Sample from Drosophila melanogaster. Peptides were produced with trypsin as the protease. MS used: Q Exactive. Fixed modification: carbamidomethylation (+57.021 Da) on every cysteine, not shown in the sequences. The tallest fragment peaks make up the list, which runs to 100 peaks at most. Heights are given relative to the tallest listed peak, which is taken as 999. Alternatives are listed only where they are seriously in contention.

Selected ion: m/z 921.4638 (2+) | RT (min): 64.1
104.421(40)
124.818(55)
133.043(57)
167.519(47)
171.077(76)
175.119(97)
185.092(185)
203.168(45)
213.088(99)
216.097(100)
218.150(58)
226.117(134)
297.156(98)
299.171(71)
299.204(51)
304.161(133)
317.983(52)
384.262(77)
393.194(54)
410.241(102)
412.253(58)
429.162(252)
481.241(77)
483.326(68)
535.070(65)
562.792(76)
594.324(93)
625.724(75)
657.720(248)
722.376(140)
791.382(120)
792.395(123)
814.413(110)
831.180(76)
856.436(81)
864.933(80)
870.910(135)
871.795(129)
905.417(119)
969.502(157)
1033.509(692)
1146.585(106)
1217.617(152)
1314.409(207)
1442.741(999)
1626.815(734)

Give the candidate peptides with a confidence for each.
- NTPSPQAILENANVM[Oxidation]AR (prob. 0.99)

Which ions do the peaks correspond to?
175.12 y1, 185.09 int. PS, 216.10 b2, 226.12 int. PQ, 297.16 int. PQA, 393.19 y3, 410.24 int. PQAI, 481.24 int. PSPQA, 594.32 int. PSPQAI, 791.38 y7, 792.40 b8-NH3, 1033.51 y9, 1146.59 y10, 1217.62 y11, 1442.74 y13, 1626.82 y15

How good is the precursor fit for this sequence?
By calculation the m/z is 921.4623, which means an error of +1.6 ppm.

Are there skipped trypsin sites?
No.